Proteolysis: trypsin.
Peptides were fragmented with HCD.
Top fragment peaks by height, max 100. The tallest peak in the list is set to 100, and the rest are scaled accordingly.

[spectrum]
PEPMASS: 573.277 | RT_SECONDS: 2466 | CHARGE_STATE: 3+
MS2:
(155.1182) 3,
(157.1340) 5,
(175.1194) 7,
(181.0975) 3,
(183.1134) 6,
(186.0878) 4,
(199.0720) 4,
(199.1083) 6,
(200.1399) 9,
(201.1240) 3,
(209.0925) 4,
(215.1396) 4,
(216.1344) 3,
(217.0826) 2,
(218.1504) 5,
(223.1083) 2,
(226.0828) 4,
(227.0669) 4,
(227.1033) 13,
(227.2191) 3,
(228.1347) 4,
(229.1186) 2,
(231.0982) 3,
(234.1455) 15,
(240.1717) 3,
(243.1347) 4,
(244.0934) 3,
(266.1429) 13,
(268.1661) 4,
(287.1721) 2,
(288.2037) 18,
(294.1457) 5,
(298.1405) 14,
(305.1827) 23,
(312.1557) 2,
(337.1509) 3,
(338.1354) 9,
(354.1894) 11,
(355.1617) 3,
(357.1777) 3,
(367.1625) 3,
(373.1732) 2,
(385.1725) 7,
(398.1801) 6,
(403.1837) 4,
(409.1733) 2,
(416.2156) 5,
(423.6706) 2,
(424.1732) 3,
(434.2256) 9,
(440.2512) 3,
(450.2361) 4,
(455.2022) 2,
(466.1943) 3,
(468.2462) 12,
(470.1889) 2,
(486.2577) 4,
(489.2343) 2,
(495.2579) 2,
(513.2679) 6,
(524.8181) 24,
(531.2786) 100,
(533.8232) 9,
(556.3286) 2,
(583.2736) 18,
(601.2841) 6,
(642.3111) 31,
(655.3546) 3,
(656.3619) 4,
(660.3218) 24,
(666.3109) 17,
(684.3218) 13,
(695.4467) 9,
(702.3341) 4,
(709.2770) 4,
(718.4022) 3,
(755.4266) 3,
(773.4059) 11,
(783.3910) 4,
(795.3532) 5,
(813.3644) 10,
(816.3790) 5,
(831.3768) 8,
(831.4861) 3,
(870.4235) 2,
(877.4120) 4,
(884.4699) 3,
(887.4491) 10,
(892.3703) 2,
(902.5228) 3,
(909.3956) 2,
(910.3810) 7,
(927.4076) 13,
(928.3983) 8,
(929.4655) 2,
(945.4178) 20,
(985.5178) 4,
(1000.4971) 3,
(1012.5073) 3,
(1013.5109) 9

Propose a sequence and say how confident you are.
1. EDKLDTENIEPEASK (prob. 0.99)

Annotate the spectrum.
234.1455 y2 +SK, 305.1827 y3 +A, 434.2256 y4 +E, 531.2786 y5 +P, 266.1429 y5 2+, 660.3218 y6 +E, 773.4059 y7 +I, 887.4491 y8 +N, 373.1732 b3 +EDK, 486.2577 b4 +L, 601.2841 b5 +D, 702.3341 b6 +T, 831.3768 b7 +E, 945.4178 b8 +N, 216.1344 y2-H2O, 287.1721 y3-H2O, 416.2156 y4-H2O, 513.2679 y5-H2O, 642.3111 y6-H2O, 870.4235 y8-NH3, 227.0669 b2-H2O, 355.1617 b3-H2O, 468.2462 b4-H2O, 583.2736 b5-H2O, 684.3218 b6-H2O, 813.3644 b7-H2O, 927.4076 b8-H2O, 928.3983 b8-NH3, 217.0826 a2, 199.1083 internal-EP-CO, 200.1399 internal-NI-CO, 201.1240 internal-LD-CO, 209.0925 internal-EP-H2O, 215.1396 internal-IE-CO, 226.0828 internal-EN-H2O, 227.1033 internal-EP, 228.1347 internal-NI, 229.1186 internal-LD, 231.0982 internal-TE, 243.1347 internal-IE, 244.0934 internal-EN, 298.1405 internal-PEA, 357.1777 internal-ENI, 385.1725 internal-PEAS